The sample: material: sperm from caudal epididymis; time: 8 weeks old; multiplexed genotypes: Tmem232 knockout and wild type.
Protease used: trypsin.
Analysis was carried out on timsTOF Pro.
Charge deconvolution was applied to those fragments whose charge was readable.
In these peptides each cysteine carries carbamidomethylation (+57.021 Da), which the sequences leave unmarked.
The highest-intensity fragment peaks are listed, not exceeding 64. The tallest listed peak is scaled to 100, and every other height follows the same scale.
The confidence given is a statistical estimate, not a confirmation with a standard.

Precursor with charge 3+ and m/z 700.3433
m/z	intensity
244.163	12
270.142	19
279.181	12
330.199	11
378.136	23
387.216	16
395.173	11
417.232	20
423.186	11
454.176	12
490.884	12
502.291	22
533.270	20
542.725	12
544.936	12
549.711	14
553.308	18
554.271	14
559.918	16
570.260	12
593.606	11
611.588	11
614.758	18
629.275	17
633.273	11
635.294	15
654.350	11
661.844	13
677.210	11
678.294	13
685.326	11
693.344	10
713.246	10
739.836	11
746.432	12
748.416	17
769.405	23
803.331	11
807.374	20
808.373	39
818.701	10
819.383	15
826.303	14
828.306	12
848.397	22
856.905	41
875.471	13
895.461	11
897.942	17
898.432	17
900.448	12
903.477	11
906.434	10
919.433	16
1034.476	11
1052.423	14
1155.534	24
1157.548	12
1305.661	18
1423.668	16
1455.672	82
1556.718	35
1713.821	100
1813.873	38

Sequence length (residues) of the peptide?
A total of 18 residues.

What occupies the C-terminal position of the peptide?
K = lysine.

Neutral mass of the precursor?
Taking the proton mass 1.00728 off the m/z and then multiplying by 3 gives 2098.008 Da.

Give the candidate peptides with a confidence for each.
* TSVVVGTWNQEEHVEWAK	almost certain, 99%

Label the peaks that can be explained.
533.270: y(4) | 769.405: y(6) +HV | 898.432: y(7) +E | 1155.534: y(9) +QE | 635.294: y(10) 2+ +N | 1455.672: y(11) +W | 1556.718: y(12) +T | 807.374: y(13) 2+ +G | 856.905: y(14) 2+ +V | 906.434: y(15) 2+ +V | 848.397: b(15) 2+ | 897.942: y(15)-NH3 2+ | 270.142: b(3)-H2O